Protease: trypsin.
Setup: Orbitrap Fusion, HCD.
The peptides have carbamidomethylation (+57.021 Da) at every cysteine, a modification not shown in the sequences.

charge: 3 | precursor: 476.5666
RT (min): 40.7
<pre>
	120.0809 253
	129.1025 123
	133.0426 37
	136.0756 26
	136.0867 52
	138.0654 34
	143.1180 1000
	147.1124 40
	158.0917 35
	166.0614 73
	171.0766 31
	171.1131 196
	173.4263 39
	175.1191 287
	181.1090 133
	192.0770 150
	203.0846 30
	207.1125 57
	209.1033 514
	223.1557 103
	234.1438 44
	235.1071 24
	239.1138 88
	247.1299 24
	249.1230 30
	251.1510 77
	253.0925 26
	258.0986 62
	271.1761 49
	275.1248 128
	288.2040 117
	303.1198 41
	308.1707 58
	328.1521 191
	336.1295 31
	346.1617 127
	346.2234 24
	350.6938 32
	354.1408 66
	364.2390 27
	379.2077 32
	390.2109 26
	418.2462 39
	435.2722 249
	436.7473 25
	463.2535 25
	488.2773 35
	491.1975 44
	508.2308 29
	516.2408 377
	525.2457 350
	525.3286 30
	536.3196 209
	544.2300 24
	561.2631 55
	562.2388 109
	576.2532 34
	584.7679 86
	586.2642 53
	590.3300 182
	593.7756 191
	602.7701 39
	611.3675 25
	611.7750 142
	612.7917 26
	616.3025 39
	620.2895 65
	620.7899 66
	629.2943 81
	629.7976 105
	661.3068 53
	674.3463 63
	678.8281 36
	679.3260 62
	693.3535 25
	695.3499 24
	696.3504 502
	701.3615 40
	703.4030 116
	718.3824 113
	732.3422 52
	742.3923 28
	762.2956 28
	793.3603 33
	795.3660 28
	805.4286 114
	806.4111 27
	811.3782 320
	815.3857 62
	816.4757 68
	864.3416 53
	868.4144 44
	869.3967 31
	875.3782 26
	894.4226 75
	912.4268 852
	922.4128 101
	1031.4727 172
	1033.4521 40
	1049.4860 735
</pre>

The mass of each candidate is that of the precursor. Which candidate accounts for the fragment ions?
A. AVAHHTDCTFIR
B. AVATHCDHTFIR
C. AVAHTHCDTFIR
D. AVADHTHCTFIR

It is A, AVAHHTDCTFIR. Ion types: b and y; matched: 15 for A, 8 for B, 12 for C and 10 for D.

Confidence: firm
Labelled peaks: imm(F) = 120.0809; imm(C(cam)) = 133.0426; a2 = 143.1180; y1-NH3 = 158.0917; b2 = 171.1131; y1 = 175.1191; internal-AH-CO = 181.1090; internal-AH = 209.1033; internal-HT = 239.1138; internal-HH-CO = 247.1299; internal-TF = 249.1230; y2-NH3 = 271.1761; internal-HH = 275.1248; y2 = 288.2040; internal-VAH = 308.1707; internal-HTD-H2O = 336.1295; internal-AHH = 346.1617; internal-HTD = 354.1408; b4 = 379.2077; y3-NH3 = 418.2462; y3 = 435.2722; internal-HHTD = 491.1975; y8-H2O++ = 516.2408; y8++ = 525.2457; y4 = 536.3196; y9-H2O++ = 584.7679; y9++ = 593.7756; y10-H2O++ = 620.2895; y10-H2O++ 13C = 620.7899; y10++ = 629.2943; y10++ 13C = 629.7976; y11++ = 678.8281; y5-NH3 = 679.3260; y5 = 696.3504; b7 = 732.3422; y6-H2O = 793.3603; y6 = 811.3782; y7-H2O = 894.4226; y7 = 912.4268; y8-H2O = 1031.4727; y8 = 1049.4860